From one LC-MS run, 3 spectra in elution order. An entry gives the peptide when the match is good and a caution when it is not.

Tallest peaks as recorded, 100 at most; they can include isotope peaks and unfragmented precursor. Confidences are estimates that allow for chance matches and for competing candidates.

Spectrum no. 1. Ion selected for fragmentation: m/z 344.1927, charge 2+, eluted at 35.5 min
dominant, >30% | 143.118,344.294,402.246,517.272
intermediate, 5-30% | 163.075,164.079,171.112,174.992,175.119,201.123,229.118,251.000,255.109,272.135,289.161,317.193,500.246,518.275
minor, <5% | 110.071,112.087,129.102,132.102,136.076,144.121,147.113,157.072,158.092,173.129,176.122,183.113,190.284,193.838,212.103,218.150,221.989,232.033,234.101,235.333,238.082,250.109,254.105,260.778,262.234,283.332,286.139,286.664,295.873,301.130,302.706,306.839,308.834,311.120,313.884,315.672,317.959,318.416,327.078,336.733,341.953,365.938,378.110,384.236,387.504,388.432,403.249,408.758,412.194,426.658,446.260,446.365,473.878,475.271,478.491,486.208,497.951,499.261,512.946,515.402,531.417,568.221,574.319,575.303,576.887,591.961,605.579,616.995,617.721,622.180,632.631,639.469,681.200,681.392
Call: no peptide assigned
Neutral mass: 686.371 Da

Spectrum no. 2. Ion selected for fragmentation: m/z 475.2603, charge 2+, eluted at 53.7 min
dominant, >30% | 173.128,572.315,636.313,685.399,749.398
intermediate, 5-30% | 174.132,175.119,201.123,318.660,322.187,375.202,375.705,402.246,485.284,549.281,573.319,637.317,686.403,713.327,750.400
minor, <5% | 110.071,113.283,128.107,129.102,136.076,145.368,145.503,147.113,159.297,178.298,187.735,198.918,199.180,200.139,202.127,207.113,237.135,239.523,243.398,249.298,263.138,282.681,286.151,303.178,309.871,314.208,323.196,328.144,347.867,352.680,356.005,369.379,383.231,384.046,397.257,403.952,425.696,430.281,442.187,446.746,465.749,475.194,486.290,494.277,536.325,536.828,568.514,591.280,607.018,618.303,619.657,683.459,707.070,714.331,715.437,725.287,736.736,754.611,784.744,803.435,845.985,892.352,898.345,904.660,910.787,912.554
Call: no reliable match
Neutral mass: 948.506 Da

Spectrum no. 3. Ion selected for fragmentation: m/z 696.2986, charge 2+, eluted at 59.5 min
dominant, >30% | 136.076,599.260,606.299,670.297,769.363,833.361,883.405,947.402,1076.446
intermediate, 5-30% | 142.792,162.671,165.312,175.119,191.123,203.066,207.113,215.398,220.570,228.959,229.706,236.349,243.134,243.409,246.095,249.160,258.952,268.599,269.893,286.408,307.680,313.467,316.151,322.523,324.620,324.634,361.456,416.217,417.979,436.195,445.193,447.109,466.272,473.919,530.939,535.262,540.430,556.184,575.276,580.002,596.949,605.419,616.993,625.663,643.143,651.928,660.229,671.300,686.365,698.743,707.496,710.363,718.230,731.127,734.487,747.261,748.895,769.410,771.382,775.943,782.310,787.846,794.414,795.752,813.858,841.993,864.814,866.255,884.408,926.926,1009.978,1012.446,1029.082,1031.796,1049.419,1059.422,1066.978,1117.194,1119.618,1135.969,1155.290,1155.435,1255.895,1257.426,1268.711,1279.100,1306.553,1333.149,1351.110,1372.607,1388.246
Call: no peptide assigned
Neutral mass: 1390.583 Da

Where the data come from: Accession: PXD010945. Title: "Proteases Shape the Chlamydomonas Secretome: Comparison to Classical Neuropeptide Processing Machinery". The sample analysed here came from Chlamydomonas reinhardtii. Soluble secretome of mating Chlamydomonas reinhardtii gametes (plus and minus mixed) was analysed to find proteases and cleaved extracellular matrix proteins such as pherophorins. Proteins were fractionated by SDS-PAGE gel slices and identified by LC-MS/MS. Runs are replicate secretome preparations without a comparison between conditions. Recorded for this sample: material: soluble secretome of mating gametes; extract: SDS-PAGE gel slice, tryptic digest. The proteins had been digested by trypsin. MS instrument: Orbitrap Fusion.